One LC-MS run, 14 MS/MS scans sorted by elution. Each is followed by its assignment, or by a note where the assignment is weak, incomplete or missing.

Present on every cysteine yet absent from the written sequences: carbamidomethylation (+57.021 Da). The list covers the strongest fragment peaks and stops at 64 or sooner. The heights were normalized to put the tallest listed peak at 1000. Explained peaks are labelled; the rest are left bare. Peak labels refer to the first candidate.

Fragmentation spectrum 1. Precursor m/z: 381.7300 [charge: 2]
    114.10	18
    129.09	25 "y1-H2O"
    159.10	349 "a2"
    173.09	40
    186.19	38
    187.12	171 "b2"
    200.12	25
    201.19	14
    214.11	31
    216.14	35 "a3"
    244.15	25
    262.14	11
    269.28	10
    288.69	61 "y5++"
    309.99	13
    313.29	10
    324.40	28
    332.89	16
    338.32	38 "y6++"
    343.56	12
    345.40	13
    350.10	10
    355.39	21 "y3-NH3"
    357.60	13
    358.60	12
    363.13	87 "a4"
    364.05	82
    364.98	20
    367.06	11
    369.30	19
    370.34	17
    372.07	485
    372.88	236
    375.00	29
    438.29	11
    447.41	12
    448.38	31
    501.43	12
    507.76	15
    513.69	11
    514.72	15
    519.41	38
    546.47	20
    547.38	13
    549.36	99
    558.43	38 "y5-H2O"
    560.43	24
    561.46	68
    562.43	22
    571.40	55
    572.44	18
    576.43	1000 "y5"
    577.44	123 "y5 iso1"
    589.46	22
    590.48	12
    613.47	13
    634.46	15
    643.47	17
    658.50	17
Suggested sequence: SVGFKPK (strong)
PTMs: none; Chemical formula: C36H59N9O9; Calculated monoisotopic mass: 761.4436 Da; Precursor mass error: +2.5 ppm

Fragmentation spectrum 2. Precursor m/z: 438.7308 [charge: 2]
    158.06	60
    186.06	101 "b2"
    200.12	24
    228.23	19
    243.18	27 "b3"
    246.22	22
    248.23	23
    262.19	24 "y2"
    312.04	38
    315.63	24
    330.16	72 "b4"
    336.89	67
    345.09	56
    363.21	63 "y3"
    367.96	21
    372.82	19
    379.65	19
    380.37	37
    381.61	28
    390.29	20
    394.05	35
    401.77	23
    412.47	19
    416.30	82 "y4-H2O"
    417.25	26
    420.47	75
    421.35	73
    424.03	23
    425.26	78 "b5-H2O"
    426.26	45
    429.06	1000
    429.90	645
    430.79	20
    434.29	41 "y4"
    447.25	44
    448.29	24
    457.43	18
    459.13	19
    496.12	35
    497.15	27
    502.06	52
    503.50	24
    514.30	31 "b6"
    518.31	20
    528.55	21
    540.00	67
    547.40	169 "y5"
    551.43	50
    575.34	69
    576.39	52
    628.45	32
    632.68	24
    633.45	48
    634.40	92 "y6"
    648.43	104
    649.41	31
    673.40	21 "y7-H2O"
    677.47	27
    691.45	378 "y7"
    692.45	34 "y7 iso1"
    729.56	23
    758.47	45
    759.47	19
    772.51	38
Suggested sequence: NAGSIATSR (very strong)
PTMs: none; Chemical formula: C34H61N13O14; Calculated monoisotopic mass: 875.4461 Da; Precursor mass error: +1.1 ppm

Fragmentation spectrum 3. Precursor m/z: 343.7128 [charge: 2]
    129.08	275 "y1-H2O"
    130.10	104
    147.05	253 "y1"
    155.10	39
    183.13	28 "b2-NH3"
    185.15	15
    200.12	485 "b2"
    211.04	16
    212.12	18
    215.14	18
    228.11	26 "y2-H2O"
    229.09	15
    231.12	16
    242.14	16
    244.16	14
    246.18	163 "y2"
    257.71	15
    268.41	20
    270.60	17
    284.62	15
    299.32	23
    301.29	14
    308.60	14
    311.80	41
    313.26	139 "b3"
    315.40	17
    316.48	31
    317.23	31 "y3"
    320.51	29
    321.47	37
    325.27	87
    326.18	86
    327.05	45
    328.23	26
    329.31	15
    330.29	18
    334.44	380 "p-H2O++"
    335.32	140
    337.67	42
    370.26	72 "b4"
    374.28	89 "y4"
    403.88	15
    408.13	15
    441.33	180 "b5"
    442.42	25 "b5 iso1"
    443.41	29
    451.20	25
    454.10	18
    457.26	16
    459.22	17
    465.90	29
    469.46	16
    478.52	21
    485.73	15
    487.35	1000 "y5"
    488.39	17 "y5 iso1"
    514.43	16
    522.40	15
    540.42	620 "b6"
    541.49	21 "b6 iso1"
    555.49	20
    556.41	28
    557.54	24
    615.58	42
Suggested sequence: AKLGAVQ (very strong)
PTMs: none; Chemical formula: C30H55N9O9; Calculated monoisotopic mass: 685.4123 Da; Precursor mass error: -1.8 ppm

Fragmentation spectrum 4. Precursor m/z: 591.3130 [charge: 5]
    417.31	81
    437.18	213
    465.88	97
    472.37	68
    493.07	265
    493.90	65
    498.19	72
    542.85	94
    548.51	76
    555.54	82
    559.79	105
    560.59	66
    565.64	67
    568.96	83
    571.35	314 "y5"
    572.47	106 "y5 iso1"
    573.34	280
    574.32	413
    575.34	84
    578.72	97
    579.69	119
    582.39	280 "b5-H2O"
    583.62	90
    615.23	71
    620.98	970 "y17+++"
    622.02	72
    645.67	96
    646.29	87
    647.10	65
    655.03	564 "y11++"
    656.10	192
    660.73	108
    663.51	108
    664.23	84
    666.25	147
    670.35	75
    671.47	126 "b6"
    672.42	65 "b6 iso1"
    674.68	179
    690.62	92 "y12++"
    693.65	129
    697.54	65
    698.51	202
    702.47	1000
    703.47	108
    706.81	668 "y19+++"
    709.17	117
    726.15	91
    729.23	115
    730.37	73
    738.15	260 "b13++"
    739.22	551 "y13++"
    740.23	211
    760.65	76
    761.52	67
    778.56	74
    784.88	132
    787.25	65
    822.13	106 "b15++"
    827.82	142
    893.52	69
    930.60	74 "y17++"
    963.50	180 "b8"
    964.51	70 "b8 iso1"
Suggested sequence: KQDVEAYEKPASKPAPQQKQQPQAQK as its M+2 isotope (moderate)

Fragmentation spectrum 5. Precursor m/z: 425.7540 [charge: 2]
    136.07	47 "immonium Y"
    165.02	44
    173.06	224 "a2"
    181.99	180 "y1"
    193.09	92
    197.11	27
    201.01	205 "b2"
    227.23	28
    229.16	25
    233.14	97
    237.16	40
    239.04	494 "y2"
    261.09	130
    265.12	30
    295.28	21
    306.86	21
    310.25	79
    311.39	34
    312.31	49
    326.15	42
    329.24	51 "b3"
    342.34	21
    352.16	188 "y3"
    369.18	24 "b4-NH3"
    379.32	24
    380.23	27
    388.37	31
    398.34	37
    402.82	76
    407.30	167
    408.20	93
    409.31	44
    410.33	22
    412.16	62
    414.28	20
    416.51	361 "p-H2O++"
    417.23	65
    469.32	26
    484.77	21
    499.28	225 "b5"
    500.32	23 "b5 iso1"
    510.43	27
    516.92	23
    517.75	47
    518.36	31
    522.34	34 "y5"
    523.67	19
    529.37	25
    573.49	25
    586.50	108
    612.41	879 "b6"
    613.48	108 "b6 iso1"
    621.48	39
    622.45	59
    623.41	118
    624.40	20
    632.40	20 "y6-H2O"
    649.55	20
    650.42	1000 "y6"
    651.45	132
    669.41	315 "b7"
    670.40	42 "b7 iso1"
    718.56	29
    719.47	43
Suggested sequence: TVKGIIGY (very strong)
PTMs: none; Chemical formula: C40H67N9O11; Calculated monoisotopic mass: 849.4960 Da; Precursor mass error: -3.0 ppm

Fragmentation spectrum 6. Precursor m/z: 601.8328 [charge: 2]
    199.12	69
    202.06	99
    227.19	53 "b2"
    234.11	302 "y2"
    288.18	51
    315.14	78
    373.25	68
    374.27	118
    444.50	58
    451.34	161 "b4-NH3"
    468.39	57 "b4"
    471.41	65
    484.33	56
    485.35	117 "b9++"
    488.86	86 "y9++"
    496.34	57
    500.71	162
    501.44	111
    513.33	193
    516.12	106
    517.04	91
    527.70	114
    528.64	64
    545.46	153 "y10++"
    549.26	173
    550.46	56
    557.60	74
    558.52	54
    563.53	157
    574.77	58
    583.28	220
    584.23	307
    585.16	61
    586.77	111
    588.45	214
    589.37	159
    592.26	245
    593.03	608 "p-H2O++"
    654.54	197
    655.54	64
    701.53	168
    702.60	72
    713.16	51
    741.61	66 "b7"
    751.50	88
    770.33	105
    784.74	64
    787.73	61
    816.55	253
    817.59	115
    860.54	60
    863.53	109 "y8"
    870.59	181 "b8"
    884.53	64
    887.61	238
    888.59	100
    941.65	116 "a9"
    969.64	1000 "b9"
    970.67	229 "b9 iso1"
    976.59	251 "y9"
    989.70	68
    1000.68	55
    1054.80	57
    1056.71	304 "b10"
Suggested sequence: LLLKDGTEVSQ (very strong)
PTMs: none; Chemical formula: C52H91N13O19; Calculated monoisotopic mass: 1201.6554 Da; Precursor mass error: -3.6 ppm

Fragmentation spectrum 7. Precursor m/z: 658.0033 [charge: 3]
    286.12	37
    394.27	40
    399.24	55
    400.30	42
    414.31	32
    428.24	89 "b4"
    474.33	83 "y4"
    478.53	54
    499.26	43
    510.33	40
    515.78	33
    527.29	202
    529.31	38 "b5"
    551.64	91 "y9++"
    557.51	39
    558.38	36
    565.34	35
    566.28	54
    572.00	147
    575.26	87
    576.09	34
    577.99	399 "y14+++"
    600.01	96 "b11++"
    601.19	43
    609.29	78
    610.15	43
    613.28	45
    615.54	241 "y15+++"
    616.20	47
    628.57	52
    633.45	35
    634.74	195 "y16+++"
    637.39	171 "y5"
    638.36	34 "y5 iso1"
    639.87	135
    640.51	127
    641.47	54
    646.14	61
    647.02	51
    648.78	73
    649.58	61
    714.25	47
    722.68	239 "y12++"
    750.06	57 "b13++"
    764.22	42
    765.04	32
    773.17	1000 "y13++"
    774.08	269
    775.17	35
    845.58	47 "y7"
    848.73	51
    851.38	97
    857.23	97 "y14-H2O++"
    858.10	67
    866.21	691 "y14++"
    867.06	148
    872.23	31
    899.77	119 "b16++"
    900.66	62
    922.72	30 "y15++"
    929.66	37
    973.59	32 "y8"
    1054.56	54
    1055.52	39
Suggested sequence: AGLWTENVKQAHYIADR (very strong)
PTMs: none; Chemical formula: C88H134N26O26; Calculated monoisotopic mass: 1970.9963 Da; Precursor mass error: -4.1 ppm

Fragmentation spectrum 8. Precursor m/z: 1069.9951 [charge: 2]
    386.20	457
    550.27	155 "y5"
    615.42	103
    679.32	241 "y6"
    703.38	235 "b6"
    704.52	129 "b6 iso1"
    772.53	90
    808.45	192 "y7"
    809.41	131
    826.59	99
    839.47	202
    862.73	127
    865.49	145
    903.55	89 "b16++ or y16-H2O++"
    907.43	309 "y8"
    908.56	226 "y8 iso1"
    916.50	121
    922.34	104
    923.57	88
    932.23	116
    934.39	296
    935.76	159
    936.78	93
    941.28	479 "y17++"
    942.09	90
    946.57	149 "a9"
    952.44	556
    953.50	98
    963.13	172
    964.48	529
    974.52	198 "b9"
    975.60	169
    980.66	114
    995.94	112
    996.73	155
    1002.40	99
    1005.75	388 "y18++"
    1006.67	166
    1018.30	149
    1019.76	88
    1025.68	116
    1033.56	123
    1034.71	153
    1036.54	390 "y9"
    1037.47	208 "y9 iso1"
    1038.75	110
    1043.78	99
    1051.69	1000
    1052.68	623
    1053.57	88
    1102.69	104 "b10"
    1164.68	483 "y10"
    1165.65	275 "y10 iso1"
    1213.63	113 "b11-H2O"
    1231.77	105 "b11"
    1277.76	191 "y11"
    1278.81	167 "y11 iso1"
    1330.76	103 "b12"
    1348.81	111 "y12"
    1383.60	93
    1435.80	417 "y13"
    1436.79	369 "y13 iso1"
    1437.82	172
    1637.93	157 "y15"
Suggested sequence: KEGWSDSAIKEVEECGASR as its M+1 isotope (very strong)
PTMs: only the fixed ones; Chemical formula: C88H140N26O34S; Calculated monoisotopic mass: 2136.9746 Da

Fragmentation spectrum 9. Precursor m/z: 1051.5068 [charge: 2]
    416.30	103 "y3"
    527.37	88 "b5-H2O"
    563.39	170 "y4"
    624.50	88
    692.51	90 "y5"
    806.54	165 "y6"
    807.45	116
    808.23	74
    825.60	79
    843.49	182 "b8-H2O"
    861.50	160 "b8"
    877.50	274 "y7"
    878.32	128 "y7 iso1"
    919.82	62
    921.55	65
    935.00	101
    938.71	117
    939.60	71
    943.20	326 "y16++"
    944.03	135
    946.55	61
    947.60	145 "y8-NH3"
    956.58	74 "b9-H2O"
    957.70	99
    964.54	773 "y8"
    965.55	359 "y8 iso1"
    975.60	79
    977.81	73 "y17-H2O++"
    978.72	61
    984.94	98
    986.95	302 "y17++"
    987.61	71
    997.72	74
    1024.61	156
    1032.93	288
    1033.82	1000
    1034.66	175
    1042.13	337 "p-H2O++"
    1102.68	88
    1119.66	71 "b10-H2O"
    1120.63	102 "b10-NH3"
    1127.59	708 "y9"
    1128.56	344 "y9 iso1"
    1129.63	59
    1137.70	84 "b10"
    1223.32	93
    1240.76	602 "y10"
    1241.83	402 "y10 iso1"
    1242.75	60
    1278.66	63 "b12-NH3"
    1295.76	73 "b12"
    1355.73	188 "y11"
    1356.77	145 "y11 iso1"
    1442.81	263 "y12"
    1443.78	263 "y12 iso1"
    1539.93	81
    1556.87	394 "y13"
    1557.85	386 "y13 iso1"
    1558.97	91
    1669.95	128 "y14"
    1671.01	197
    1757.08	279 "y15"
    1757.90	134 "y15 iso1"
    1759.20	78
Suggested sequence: ESKSINSDLYSANEFIQR as its M+1 isotope (moderate); else ESKSINSDLYSAN[Deamidated]EFIQR (very weak)

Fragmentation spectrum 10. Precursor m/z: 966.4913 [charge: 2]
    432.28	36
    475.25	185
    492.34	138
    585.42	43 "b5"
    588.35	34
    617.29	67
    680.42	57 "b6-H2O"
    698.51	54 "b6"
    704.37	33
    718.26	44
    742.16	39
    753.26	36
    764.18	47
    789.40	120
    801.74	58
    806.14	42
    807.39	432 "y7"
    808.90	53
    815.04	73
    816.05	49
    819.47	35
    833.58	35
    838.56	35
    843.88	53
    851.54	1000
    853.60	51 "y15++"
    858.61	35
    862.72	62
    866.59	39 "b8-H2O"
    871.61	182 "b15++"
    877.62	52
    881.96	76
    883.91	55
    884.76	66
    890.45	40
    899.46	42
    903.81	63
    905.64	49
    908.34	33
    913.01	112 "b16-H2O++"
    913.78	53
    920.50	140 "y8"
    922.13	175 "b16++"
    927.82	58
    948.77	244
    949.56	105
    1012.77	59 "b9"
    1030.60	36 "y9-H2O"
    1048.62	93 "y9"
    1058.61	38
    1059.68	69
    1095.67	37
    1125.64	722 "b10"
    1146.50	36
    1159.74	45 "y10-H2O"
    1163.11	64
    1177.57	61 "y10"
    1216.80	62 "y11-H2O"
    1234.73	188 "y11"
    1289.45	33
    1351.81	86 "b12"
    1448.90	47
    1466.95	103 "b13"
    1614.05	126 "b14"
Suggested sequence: IIEQTIGEKLPEDFQTA (very strong)
PTMs: none; Chemical formula: C86H138N20O30; Calculated monoisotopic mass: 1930.9888 Da; Precursor mass error: -10.7 ppm

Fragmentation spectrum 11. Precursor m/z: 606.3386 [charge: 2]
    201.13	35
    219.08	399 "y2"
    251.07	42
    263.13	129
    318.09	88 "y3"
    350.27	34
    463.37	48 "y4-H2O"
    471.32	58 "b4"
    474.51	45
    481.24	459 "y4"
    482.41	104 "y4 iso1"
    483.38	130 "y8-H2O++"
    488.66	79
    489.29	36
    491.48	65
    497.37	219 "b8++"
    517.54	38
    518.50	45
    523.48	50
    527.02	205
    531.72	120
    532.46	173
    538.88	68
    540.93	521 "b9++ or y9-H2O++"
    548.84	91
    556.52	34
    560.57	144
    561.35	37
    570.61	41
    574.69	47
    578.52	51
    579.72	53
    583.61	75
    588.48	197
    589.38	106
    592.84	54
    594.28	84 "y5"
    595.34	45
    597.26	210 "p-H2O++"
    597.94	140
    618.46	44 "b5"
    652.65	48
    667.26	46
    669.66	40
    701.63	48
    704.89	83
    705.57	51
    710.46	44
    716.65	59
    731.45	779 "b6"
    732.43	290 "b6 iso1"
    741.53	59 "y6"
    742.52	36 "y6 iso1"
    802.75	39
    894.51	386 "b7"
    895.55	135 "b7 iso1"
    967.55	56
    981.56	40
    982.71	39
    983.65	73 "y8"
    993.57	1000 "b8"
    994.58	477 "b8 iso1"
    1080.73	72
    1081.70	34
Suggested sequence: LDNKFIYVSL (very strong)
PTMs: none; Chemical formula: C58H90N12O16; Calculated monoisotopic mass: 1210.6598 Da; Precursor mass error: +2.4 ppm

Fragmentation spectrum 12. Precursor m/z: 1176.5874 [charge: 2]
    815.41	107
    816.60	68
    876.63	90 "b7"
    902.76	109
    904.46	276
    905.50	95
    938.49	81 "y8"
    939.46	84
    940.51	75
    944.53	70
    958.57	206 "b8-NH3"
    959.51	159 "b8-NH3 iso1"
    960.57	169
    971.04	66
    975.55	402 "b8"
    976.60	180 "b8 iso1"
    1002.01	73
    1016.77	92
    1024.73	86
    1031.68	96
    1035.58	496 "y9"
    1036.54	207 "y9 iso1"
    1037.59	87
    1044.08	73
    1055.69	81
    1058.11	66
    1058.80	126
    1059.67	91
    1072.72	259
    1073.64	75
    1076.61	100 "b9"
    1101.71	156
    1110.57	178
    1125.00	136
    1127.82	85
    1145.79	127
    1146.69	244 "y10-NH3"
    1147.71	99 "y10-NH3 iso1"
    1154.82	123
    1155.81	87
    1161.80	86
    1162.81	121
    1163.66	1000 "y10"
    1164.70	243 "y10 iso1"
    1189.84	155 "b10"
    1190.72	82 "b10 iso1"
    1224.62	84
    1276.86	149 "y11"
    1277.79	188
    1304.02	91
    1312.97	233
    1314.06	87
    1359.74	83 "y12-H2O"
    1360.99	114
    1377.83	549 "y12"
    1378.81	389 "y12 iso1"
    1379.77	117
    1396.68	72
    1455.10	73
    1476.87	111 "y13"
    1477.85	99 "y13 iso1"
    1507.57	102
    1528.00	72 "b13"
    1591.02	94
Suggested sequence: NEIYQDLVTLKPLFDDVSEN (strong)
PTMs: none; Chemical formula: C105H162N24O37; Calculated monoisotopic mass: 2351.1533 Da; Precursor mass error: +3.0 ppm

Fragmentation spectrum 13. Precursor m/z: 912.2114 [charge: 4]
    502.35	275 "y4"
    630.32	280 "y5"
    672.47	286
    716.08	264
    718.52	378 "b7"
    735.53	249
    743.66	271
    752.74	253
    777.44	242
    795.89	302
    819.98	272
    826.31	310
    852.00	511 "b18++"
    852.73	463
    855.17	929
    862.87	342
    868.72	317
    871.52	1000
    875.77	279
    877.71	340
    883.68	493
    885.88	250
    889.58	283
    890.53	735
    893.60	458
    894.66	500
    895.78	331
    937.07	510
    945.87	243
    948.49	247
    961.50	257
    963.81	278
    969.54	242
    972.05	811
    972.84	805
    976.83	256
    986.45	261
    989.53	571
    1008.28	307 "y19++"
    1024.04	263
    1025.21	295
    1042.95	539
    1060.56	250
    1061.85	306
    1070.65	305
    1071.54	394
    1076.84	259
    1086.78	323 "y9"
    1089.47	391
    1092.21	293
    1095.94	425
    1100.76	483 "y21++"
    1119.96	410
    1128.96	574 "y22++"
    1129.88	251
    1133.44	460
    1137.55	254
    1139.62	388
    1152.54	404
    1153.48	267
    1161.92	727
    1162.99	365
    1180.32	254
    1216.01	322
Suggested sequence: SMGITDLPGGFVLTGGQAAMPGVMSLAQ[Deamidated]DVLQNNVR (moderate); else SMGITDLPGGFVLTGGQAAMPGVMSLAQDVLQNNVR as its M+1 isotope (very weak)

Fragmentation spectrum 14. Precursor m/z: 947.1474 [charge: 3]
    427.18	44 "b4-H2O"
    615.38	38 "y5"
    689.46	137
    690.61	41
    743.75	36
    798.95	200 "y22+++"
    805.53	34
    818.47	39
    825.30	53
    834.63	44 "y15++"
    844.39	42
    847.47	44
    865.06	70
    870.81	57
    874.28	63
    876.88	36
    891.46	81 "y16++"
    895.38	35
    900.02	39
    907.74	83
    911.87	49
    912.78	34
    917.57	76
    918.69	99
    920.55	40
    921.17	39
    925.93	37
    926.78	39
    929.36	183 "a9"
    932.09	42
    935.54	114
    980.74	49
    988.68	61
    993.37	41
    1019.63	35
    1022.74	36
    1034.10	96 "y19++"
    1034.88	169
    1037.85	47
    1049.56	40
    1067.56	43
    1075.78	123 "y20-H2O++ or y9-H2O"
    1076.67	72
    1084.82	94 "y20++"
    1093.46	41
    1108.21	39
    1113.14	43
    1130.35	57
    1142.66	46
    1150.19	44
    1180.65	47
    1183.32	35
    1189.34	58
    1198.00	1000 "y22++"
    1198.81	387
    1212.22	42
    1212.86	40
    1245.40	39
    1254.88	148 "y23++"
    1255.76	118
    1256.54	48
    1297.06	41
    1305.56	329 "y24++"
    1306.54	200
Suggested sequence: TQTNPETGQTIISGMGELHLDIIVDR as its M+1 isotope (weak); else TQTNPETGQ[Deamidated]TIISGMGELHLDIIVDR (very weak)

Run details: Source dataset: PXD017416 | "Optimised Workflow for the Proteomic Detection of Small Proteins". The origin of the sample is Bacillus subtilis subsp. subtilis str. 168. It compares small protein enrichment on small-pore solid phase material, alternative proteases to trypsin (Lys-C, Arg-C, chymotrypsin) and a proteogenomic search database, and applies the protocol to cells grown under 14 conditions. Conditions of this sample: strain: 168 trp+; material: cells (intracellular proteins); extract: Arg-C digest; method: LTQ Orbitrap Elite, CID. Digestion of the proteins employed trypsin. Peptides were fragmented with CID. The fragment scans are low resolution (about ±0.5 m/z).